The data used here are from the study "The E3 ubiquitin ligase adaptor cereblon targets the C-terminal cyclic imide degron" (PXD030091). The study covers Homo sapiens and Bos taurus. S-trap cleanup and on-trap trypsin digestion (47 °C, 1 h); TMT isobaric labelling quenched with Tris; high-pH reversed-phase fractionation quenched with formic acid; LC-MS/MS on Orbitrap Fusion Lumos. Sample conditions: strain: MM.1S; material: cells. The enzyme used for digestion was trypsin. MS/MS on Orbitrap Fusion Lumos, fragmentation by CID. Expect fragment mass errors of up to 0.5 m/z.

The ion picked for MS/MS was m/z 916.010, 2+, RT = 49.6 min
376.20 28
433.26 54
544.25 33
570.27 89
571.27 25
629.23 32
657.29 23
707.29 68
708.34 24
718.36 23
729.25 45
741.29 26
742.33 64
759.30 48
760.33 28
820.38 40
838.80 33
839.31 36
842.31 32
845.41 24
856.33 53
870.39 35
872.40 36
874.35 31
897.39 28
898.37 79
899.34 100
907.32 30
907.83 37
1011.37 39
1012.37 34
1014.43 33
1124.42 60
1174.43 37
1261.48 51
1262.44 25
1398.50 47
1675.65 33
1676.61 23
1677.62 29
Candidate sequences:
1) [+229.1629]-NVTLC[+57.0215]GHLHHGK[+229.1629] [high, 99%]
Modifications: a TMT 6/10/11-plex tag on the N-terminus, carbamidomethylation on C5 and a TMT 6/10/11-plex tag on K12
Formula: C74[13C]8H133N23[15N]2O20S
Calculated monoisotopic mass: 1830.0089 Da
Bond coverage: 9 of 11
Explained peaks: 376.20 = y1; 433.26 = y2; 544.25 = b3; 570.27 = y3; 571.27 = y3 13C; 629.23 = a4; 657.29 = b4; 707.29 = y4; 708.34 = y4 13C; 820.38 = y5; 856.33 = b6-H2O; 874.35 = b6; 907.32 = p-H2O++; 907.83 = p-NH3++; 1011.37 = b7; 1014.43 = y7; 1124.42 = b8; 1174.43 = y8; 1261.48 = b9; 1262.44 = b9 13C; 1398.50 = b10